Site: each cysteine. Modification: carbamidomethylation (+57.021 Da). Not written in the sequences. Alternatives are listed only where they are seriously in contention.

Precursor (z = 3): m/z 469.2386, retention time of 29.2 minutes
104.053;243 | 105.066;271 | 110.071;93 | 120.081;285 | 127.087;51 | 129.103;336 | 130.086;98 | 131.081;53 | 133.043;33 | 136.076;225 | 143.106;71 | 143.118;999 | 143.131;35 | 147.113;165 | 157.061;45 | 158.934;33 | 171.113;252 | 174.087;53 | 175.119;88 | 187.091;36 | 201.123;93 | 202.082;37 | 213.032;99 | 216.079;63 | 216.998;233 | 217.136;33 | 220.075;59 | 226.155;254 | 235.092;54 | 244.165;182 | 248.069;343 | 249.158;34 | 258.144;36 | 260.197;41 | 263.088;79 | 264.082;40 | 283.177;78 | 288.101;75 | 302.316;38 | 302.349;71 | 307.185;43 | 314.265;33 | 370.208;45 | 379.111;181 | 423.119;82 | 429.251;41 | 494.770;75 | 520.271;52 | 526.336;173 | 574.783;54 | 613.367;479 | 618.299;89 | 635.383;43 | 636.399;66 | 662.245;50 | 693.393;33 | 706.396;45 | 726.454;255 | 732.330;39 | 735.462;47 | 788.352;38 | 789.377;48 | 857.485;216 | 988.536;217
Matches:
1) GLSCMMISGPKPK, 0.99
PTMs: only the fixed ones
Elemental formula: C59H104N16O17S3
Precursor mass error: +0.9 ppm
Explained intensity: 68%
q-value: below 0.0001
Source protein: Uncharacterized protein (QR46_2370, A0A132NUB7)
Position in protein: 145-157
Species: Giardia duodenalis
Residues the ladder does not order: G1-L2, G9-K11
Peak annotations:
y1 +K: 147.113
y2 +P: 244.165
y5 +GPK: 526.336
y6 +S: 613.367
y6²⁺: 307.185
y7 +I: 726.454
y8 +M: 857.485
y8²⁺: 429.251
y9 +M: 988.536
y9²⁺: 494.770
y10²⁺ +C: 574.783
y11²⁺ +S: 618.299
b2 +GL: 171.113
b3 +S: 258.144
y1-H2O: 129.103
y1-NH3: 130.086
y2-H2O: 226.155
b6-H2O: 662.245
a2: 143.118
int LS: 201.123
int SC-CO: 220.075
int MM-CO: 235.092
int SC: 248.069
int MM: 263.088
int GPK: 283.177
int SGPK: 370.208
int SCM: 379.111
int CMM: 423.119
immonium M: 104.053
immonium C(cam): 133.043

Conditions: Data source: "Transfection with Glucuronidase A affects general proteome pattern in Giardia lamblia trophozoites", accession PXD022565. Taxon: Giardia duodenalis assemblage B. Recorded for this sample: strain: WBC6; material: trophozoites; genotype: wild type (untransfected); medium: modified TYI-S-33. Enzyme used for proteolysis: trypsin. Tandem mass spectra were obtained on Q Exactive HF by means of HCD fragmentation.